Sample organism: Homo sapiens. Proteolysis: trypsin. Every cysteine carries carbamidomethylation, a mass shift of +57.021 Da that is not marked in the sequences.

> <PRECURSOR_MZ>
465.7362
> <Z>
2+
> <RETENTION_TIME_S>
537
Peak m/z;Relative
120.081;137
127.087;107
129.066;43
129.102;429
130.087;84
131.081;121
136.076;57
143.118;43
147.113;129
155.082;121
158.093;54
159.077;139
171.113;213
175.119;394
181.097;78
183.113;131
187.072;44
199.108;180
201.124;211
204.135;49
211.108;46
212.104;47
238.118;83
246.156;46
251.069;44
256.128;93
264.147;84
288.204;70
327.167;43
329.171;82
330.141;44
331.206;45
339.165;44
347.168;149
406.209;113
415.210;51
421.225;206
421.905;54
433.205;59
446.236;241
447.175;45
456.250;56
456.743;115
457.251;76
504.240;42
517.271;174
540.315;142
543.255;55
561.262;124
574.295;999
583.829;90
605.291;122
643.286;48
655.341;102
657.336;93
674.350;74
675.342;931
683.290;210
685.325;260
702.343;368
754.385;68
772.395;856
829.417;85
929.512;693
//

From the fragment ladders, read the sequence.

The precursor's neutral mass is 929.458 Da, given m/z 465.7362 and charge 2+.

y ions: C-terminus first, starting mass water plus a proton (19.018):
y1 175.119: +156.101 = R
y3 347.168: +172.049 = maybe D + G; order not shown
y4 446.236: +99.068 = V
y5 517.271: +71.035 = A
y6 574.295: +57.024 = G
y7 675.342: +101.047 = T
y8 772.395: +97.053 = P
y9 829.417: +57.022 = G
Intact peptide (MH+) less the final y ion: 101.05 = T

b series from the N-terminal end, starting value H+ (1.007):
b2 159.077: +158.070 = maybe A + S, or G + T; order not shown
b3 256.128: +97.051 = P

These steps get as far as TGPTGAV<gap 172.049>R, leaving the gaps open.

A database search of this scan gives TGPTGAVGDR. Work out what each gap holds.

172.049 Da is GD, whose residues add up to 172.048.
Total: 929.457 Da calculated, 929.458 Da from the precursor.

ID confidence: 0.99
Identified fragments: 127.087 int(GP-CO), 129.066 int(GA), 131.081 a2, 143.118 int(AV-CO), 155.082 int(GP), 158.093 y1-NH3, 159.077 b2, 171.113 int(AV), 175.119 y1, 181.097 int(PT-H2O), 199.108 int(PT), 238.118 b3-H2O, 256.128 b3, 327.167 int(PTGA), 329.171 y7-H2O++, 330.141 y3-NH3, 339.165 b4-H2O, 347.168 y3, 406.209 y9-H2O++, 415.210 y9++, 446.236 y4, 517.271 y5, 574.295 y6, 657.336 y7-H2O, 675.342 y7, 754.385 y8-H2O, 772.395 y8, 829.417 y9